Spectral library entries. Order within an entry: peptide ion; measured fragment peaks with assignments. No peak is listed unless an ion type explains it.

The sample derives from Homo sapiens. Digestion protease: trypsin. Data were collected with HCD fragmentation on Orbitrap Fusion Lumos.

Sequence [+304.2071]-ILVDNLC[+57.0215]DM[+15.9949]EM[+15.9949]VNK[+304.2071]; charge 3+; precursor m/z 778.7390
	230.077 -> I=5.6 (DN internal)
	259.074 -> I=8.8 (M[+15.9949]E-18 internal)
	263.069 -> I=10.5 (DM[+15.9949] internal)
	276.065 -> I=9.6 (C[+57.0215]D internal)
	277.085 -> I=10.9 (M[+15.9949]E internal)
	305.214 -> I=15.6 (intact tag)
	343.161 -> I=3.3 (DNL internal)
	389.149 -> I=3.8 (LC[+57.0215]D internal)
	390.304 -> I=9.0 (a1)
	392.112 -> I=7.6 (DM[+15.9949]E internal)
	418.299 -> I=37.9 (b1)
	423.100 -> I=9.4 (C[+57.0215]DM[+15.9949] internal)
	424.121 -> I=3.9 (M[+15.9949]EM[+15.9949] internal)
	451.320 -> I=43.4 (y1)
	531.383 -> I=37.5 (b2)
	539.147 -> I=3.6 (DM[+15.9949]EM[+15.9949] internal)
	548.337 -> I=11.4 (y2-17)
	552.143 -> I=4.8 (C[+57.0215]DM[+15.9949]E internal)
	565.363 -> I=100.0 (y2)
	630.451 -> I=38.5 (b3)
	647.405 -> I=3.4 (y3-17)
	664.432 -> I=45.3 (y3)
	745.478 -> I=39.1 (b4)
	747.470 -> I=12.3 (y4-64)
	811.466 -> I=10.9 (y4)
	859.520 -> I=66.7 (b5)
	876.511 -> I=7.1 (y5-64)
	940.511 -> I=6.3 (y5)
	944.612 -> I=8.9 (a6)
	972.605 -> I=41.7 (b6)
	1023.546 -> I=3.5 (y6-64)
	1104.641 -> I=4.9 (a7)
	1132.636 -> I=13.9 (b7)
	1138.573 -> I=4.0 (y7-64)
	1247.662 -> I=13.5 (b8)
Certainty: 0.99

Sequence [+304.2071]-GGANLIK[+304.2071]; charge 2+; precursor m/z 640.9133
	305.214 -> I=31.1 (intact tag)
	362.236 -> I=16.8 (b1)
	419.257 -> I=8.9 (b2)
	451.320 -> I=100.0 (y1)
	462.300 -> I=6.6 (a3)
	490.294 -> I=10.6 (b3)
	564.405 -> I=28.8 (y2)
	604.338 -> I=40.4 (b4)
	631.907 -> I=7.9 (p-18^2)
	632.400 -> I=26.1 (p-17^2)
	677.488 -> I=13.2 (y3)
	689.425 -> I=12.4 (a5)
	717.421 -> I=52.7 (b5)
	791.531 -> I=8.6 (y4)
	802.510 -> I=10.9 (a6)
	830.505 -> I=61.6 (b6)
	862.569 -> I=9.0 (y5)
	919.588 -> I=9.9 (y6)
Certainty: 0.99

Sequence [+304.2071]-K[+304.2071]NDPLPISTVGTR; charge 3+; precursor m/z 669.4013
	175.119 -> I=5.7 (y1)
	305.214 -> I=3.1 (intact tag)
	369.262 -> I=4.1 (b1^2)
	426.283 -> I=2.8 (b2^2)
	483.797 -> I=85.3 (b3^2)
	532.323 -> I=4.9 (b4^2)
	533.302 -> I=2.3 (y5)
	588.865 -> I=18.7 (b5^2)
	620.336 -> I=8.3 (y6)
	663.398 -> I=3.8 (p-18^3)
	693.934 -> I=2.3 (b7^2)
	813.450 -> I=2.2 (y8-17)
	830.472 -> I=36.1 (y8)
	1022.600 -> I=3.5 (y10-18)
	1040.609 -> I=100.0 (y10)
	1155.637 -> I=2.7 (y11)
	1269.678 -> I=5.1 (y12)
Certainty: 0.99

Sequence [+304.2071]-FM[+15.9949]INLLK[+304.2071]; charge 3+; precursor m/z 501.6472
	120.081 -> I=5.5 (imm. F)
	200.139 -> I=5.8 (IN-28 internal)
	228.134 -> I=8.3 (IN internal)
	282.705 -> I=3.4 (y2^2)
	305.214 -> I=8.8 (intact tag)
	424.287 -> I=5.3 (a1)
	451.320 -> I=100.0 (y1)
	452.283 -> I=76.7 (b1)
	535.320 -> I=14.0 (b2-64)
	564.404 -> I=65.4 (y2)
	599.318 -> I=94.7 (b2)
	648.405 -> I=3.6 (b3-64)
	677.487 -> I=16.2 (y3)
	684.408 -> I=4.4 (a3)
	712.401 -> I=22.1 (b3)
	762.446 -> I=14.1 (b4-64)
	791.533 -> I=4.5 (y4)
	798.451 -> I=3.4 (a4)
	826.444 -> I=24.2 (b4)
	939.529 -> I=7.3 (b5)
Certainty: 0.99

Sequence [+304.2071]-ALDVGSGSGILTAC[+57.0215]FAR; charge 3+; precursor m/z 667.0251
	120.081 -> I=10.8 (imm. F)
	145.061 -> I=4.2 (GS internal)
	175.119 -> I=13.4 (y1)
	215.139 -> I=3.8 (LT internal)
	376.251 -> I=14.7 (b1)
	379.143 -> I=3.5 (AC[+57.0215]F internal)
	393.224 -> I=6.5 (y3)
	489.336 -> I=14.5 (b2)
	536.229 -> I=3.8 (y4-17)
	553.255 -> I=17.0 (y4)
	604.363 -> I=100.0 (b3)
	624.292 -> I=28.9 (y5)
	703.431 -> I=33.2 (b4)
	725.340 -> I=66.9 (y6)
	760.452 -> I=28.9 (b5)
	820.413 -> I=5.3 (y7-18)
	829.472 -> I=3.8 (b6-18)
	838.424 -> I=84.9 (y7)
	847.484 -> I=10.5 (b6)
	904.506 -> I=6.0 (b7)
	951.508 -> I=12.2 (y8)
	991.534 -> I=6.7 (b8)
	1008.529 -> I=21.2 (y9)
	1030.548 -> I=10.8 (b9-18)
	1048.559 -> I=35.7 (b9)
	1095.560 -> I=9.1 (y10)
	1152.582 -> I=7.1 (y11)
	1153.584 -> I=7.8 (y11+i)
	1161.643 -> I=4.2 (b10)
Certainty: 0.99